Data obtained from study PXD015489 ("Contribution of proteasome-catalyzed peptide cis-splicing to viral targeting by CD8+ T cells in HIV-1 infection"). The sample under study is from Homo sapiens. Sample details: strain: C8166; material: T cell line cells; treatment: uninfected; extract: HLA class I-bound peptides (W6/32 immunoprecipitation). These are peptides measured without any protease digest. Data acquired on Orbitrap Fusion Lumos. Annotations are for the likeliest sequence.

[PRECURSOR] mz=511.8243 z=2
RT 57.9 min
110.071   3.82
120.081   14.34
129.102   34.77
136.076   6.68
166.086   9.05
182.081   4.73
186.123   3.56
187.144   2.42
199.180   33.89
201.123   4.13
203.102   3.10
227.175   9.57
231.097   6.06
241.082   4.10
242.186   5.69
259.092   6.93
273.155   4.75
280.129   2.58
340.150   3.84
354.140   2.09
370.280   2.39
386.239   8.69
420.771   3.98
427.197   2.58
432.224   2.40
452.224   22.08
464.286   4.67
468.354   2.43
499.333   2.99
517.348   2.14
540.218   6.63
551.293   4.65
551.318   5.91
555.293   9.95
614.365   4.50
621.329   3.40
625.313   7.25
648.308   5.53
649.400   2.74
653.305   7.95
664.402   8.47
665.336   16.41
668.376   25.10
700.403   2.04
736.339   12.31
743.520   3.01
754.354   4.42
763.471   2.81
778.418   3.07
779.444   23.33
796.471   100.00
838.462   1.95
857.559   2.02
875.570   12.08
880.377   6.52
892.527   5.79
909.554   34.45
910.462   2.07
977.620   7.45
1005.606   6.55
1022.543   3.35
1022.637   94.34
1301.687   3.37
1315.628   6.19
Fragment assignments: y1 = 166.086 | y2 = 280.129 | y3 = 427.197 | y4 = 555.293 | y5 = 668.376 | y6 = 796.471 | y7 = 909.554 | b2 = 227.175 | b4 = 468.354 | b6 = 743.520 | b7 = 857.559 | y6-NH3 = 779.444 | y7-NH3 = 892.527 | b7-NH3++ = 420.771 | a2 = 199.180 | p = 1022.637 | int. LK = 242.186 | int. KLK = 370.280 | int. KLKF = 517.348 | imm. F = 120.081
Best hit: LLKLKFNF (0.99)
Modified residues: none | Calculated monoisotopic mass: 1021.6324 Da | Explained intensity: 58% | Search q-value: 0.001 | Protein match: Poly [ADP-ribose] polymerase 1 (PARP1, P09874) | Organism: Homo sapiens | Neutral mass: 1021.634 Da | Order not shown by the fragments: none
Probable second peptide in the scan: EEVLSGKLF, 2+, precursor 511.28. Ions: b2 = 259.092 | y4 = 464.286 | y5 = 551.318 | y6 = 664.402 | y7 = 763.471